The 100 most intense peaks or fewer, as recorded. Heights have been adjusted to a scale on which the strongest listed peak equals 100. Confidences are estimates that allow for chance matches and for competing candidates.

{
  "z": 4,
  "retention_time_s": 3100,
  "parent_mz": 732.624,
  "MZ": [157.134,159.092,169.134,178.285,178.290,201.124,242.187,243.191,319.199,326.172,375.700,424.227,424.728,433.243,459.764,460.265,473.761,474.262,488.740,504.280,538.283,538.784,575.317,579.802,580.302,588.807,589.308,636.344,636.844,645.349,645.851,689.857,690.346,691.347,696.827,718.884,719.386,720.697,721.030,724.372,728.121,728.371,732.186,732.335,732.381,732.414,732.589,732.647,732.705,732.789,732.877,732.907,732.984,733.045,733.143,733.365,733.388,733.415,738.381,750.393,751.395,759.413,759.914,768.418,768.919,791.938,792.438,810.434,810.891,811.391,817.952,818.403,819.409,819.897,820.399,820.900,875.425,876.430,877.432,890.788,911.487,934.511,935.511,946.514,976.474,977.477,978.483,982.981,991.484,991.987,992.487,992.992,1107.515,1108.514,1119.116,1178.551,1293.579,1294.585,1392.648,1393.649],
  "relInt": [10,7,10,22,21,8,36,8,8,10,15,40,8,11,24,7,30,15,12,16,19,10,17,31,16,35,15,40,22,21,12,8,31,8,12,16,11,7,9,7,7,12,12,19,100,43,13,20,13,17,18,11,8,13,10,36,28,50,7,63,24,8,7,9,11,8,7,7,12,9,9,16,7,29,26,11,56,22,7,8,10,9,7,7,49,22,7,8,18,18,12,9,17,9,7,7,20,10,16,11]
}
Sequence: QVHASINPVETLFVVDAMTGQDAANTAK
Conf.: 98%
Chemical formula: C126H203N35O43S
Calculated monoisotopic mass: 2926.4495 Da
Explained intensity: 60%
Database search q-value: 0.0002
Protein match: Signal recognition particle protein (ffh, P0AGD9)
Protein positions: 207-234
Peak identities: y3 = 319.199 | y4 = 433.243 | y5 = 504.280 | y6 = 575.317 | y7 = 690.346 | y8 = 818.403 | y9 = 875.425 | y10 = 976.474 | y10²⁺ = 488.740 | y11 = 1107.515 | y12 = 1178.551 | y13 = 1293.579 | y14 = 1392.648 | y14²⁺ = 696.827 | y16²⁺ = 819.897 | y19²⁺ = 991.484 | b6 = 636.344 | b7 = 750.393 | b7²⁺ = 375.700 | b8²⁺ = 424.227 | b9 = 946.514 | b9²⁺ = 473.761 | b10²⁺ = 538.283 | b11²⁺ = 588.807 | b12²⁺ = 645.349 | b13²⁺ = 718.884 | b14²⁺ = 768.418 | b15²⁺ = 817.952 | y2-NH3 = 201.124 | y16-H2O²⁺ = 810.891 | b11-H2O²⁺ = 579.802 | b14-H2O²⁺ = 759.413 | precursor-H2O⁴⁺ = 728.121 | precursor-NH3⁴⁺ = 728.371 | internal PVE = 326.172 | b8²⁺ isotope = 424.728 | b9²⁺ isotope = 474.262 | b10²⁺ isotope = 538.784 | b11-H2O²⁺ isotope = 580.302 | b11²⁺ isotope = 589.308 | b12²⁺ isotope = 645.851 | y7 isotope = 691.347 | b13²⁺ isotope = 719.386 | b7 isotope = 751.395 | b14-H2O²⁺ isotope = 759.914 | b14²⁺ isotope = 768.919 | y16-H2O²⁺ isotope = 811.391 | y8 isotope = 819.409 | y16²⁺ isotope = 820.399 | y16²⁺ 2nd isotope = 820.900 | y9 isotope = 876.430 | y9 2nd isotope = 877.432 | y10 isotope = 977.477 | y10 2nd isotope = 978.483 | y19²⁺ isotope = 991.987 | y19²⁺ 2nd isotope = 992.487 | y19²⁺ 3rd isotope = 992.992 | y11 isotope = 1108.514 | y13 isotope = 1294.585 | y14 isotope = 1393.649

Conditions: The sample was prepared from Escherichia coli. The sample: fraction: peptide SEC fraction 6. The digest was prepared with trypsin. Instrument = Orbitrap Fusion Lumos; fragmentation = HCD.